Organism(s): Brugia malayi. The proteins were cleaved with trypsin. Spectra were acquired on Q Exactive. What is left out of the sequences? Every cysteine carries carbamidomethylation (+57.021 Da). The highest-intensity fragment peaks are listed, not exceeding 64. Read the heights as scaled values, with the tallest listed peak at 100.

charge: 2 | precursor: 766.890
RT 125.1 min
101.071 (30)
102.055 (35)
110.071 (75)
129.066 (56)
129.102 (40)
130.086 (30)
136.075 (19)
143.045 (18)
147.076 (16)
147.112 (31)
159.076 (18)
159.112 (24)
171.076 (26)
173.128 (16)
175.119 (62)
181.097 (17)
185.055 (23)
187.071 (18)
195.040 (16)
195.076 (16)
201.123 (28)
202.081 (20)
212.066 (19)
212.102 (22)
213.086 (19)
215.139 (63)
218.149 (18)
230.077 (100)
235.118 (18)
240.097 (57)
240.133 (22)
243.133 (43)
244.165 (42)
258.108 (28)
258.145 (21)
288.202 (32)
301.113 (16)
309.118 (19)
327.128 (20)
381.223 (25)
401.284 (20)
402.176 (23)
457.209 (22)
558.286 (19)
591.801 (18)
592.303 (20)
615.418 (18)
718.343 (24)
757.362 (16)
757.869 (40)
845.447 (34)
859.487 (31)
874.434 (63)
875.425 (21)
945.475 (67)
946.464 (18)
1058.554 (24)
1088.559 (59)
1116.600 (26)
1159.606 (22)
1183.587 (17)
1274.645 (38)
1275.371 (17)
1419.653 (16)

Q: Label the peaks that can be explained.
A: immonium Q = 101.071, immonium E = 102.055, y1 = 175.119, a2 = 215.139, b2 = 243.133, b4-H2O = 457.209, y6 = 718.343, y8 = 874.434, y9 = 945.475, y10 = 1058.554, y11 = 1159.606

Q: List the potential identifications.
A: IEMTLAGVNTEQAR
Est. probability: 0.99

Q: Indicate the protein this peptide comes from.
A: Glycogen [starch] synthase (Bma-gsy-1, A0A4E9FF67), residues 16 to 29 (shared; other genes: 1).

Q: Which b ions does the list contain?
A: b2.